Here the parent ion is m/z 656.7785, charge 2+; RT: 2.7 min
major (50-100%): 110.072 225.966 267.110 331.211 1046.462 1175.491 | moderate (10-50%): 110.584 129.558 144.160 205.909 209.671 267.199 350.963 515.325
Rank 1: HEEGGEGGGGDGVR, 60%
Observed mass: 1311.542 Da
Ions assigned:
| m/z | ion |
|---|---|
| 1046.462 | y12 |
| 110.072 | imm H |
| 267.110 | b2 |
| 1175.491 | y13 |
| 331.211 | y3 |

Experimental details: This sample is of Scophthalmus maximus origin. The digesting enzyme was trypsin. The instrument in this experiment was Q Exactive HF; ions were fragmented by HCD.